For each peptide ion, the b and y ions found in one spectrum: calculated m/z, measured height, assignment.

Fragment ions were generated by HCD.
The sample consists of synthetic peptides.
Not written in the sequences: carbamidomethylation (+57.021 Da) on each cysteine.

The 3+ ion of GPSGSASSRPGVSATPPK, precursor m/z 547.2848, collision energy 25
{147.113, 5} "y1",
{155.081, 220} "b2",
{242.114, 137} "b3",
{244.166, 17} "y2",
{299.135, 44} "b4",
{341.218, 99} "y3",
{386.167, 43} "b5",
{394.188, 26} "b9^2",
{427.243, 11} "y9^2",
{442.266, 4} "y4",
{457.204, 35} "b6",
{471.225, 2} "b11^2",
{505.293, 10} "y10^2",
{520.760, 11} "b12^2",
{544.236, 7} "b7",
{548.809, 85} "y11^2",
{564.276, 12} "b13^2",
{592.325, 281} "y12^2",
{599.794, 5} "b14^2",
{600.335, 13} "y6",
{627.844, 336} "y13^2",
{650.318, 43} "b15^2",
{671.360, 287} "y14^2",
{698.844, 10} "b16^2",
{699.870, 526} "y15^2",
{743.386, 1000} "y16^2",
{747.371, 9} "b17^2",
{787.369, 6} "b9",
{791.913, 2} "y17^2",
{853.478, 21} "y9",
{1040.512, 2} "b12",
{1127.544, 3} "b13"

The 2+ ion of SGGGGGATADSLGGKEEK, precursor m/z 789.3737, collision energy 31
{147.113, 161} "y1",
{444.184, 311} "b7",
{647.336, 558} "y6",
{660.326, 292} "y14^2",
{688.836, 346} "y15^2",
{717.347, 505} "y16^2",
{745.858, 266} "y17^2",
{847.452, 708} "y8",
{962.479, 752} "y9",
{1033.516, 788} "y10",
{1134.564, 1000} "y11",
{1205.601, 375} "y12",
{1262.622, 301} "y13"

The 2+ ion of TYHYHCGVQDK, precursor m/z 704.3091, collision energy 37
{147.113, 301} "y1",
{262.140, 432} "y2",
{265.118, 81} "b2",
{390.198, 182} "y3",
{402.177, 1000} "b3",
{460.179, 148} "b7^2",
{489.267, 94} "y4",
{503.724, 84} "y8^2",
{546.288, 322} "y5",
{565.241, 244} "b4",
{572.254, 192} "y9^2",
{706.319, 451} "y6",
{843.378, 600} "y7",
{919.352, 148} "b7",
{1006.441, 436} "y8",
{1018.420, 107} "b8",
{1143.500, 154} "y9"

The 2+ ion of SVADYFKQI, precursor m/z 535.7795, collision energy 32
{132.102, 103} "y1",
{187.108, 1000} "b2",
{258.145, 118} "b3",
{260.160, 139} "y2",
{349.697, 19} "y5^2",
{373.172, 67} "b4",
{388.255, 396} "y3",
{535.324, 190} "y4",
{536.235, 33} "b5",
{683.304, 49} "b6",
{698.387, 158} "y5",
{811.398, 16} "b7",
{813.414, 141} "y6",
{884.451, 372} "y7",
{939.457, 84} "b8",
{983.520, 13} "y8"

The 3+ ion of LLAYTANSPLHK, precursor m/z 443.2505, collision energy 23
{147.113, 123} "y1",
{227.175, 353} "b2",
{284.172, 37} "y2",
{298.213, 33} "b3",
{348.195, 33} "y6^2",
{383.714, 27} "y7^2",
{434.238, 287} "y8^2",
{494.309, 106} "y4",
{515.769, 237} "y9^2",
{551.288, 1000} "y10^2",
{562.324, 22} "b5",
{581.341, 51} "y5",
{607.830, 267} "y11^2",
{695.383, 86} "y6",
{766.421, 75} "y7",
{867.468, 122} "y8"

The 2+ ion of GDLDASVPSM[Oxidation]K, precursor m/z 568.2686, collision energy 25
{147.113, 19} "y1",
{173.056, 41} "b2",
{286.140, 107} "b3",
{294.148, 18} "y2",
{368.189, 5} "y7^2",
{381.180, 37} "y3",
{401.167, 137} "b4",
{425.702, 2} "y8^2",
{472.204, 156} "b5",
{478.233, 1000} "y4",
{482.244, 95} "y9^2",
{577.301, 196} "y5",
{658.304, 98} "b7",
{664.333, 451} "y6",
{735.371, 351} "y7",
{850.398, 378} "y8",
{963.482, 33} "y9"

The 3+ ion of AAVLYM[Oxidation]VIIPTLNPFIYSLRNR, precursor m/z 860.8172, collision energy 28
{143.081, 18} "b2",
{175.119, 33} "y1",
{242.150, 309} "b3",
{355.234, 118} "b4",
{518.297, 81} "b5",
{665.333, 111} "b6",
{764.401, 103} "b7",
{795.941, 1000} "y13^2",
{852.483, 615} "y14^2",
{877.485, 67} "b8",
{909.025, 693} "y15^2",
{958.559, 438} "y16^2",
{1032.077, 411} "y17^2",
{1113.609, 321} "y18^2",
{1170.151, 69} "y19^2"